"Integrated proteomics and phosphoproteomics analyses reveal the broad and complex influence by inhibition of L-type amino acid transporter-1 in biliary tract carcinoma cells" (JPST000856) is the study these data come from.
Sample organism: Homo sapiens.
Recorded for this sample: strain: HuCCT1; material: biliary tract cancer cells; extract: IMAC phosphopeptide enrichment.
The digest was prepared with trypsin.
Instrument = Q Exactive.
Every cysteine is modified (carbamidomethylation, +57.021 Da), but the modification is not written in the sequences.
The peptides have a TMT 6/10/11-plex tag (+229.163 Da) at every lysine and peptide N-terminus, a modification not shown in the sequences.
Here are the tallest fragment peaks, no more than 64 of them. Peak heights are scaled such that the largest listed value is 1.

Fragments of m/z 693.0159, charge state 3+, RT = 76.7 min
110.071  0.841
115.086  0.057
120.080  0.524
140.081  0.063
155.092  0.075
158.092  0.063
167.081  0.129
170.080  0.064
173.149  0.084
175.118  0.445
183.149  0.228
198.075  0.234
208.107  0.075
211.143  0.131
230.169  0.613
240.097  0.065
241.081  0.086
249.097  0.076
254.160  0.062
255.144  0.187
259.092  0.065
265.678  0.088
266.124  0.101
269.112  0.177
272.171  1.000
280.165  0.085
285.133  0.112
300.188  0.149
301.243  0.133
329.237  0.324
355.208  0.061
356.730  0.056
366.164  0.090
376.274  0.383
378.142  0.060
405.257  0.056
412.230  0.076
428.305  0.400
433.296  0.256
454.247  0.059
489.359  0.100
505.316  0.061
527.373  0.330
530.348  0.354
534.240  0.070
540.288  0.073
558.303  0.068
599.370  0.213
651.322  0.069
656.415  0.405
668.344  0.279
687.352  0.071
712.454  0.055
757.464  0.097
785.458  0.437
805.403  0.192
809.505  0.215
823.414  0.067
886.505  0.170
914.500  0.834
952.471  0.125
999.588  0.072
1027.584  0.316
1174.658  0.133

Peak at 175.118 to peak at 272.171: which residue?
Subtraction gives 97.053, which matches the residue mass of proline (P) (97.053).

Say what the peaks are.
175.118 y_1, 272.171 y_2, 329.237 b_1, 428.305 b_2, 527.373 b_3, 656.415 b_4, 785.458 b_5, 914.500 b_6, 1027.584 b_7, 1174.658 b_8, 158.092 y_1-NH3, 254.160 y_2-H2O, 255.144 y_2-NH3, 355.208 y_3-H3PO4, 412.230 y_4-H3PO4, 540.288 y_5-H3PO4, 668.344 y_6-H3PO4, 805.403 y_7-H3PO4, 952.471 y_8-H3PO4, 301.243 a_1, 757.464 a_5, 886.505 a_6, 999.588 a_7, 241.081 int. EE-H2O, 259.092 int. EE, 266.124 int. HQ, 285.133 int. FH, 110.071 H immonium, 120.080 F immonium, 230.169 intact tag

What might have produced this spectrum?
VVVEEELFHQQGT[+79.9663]PR [99%]

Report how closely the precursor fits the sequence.
Calculated m/z: 693.0154; error: +0.7 ppm.

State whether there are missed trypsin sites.
No.

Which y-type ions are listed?
y1 and y2.

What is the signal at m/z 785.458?
The ion b_5 accounts for m/z 785.458: the first 5 residues (VVVEE), charge 1+.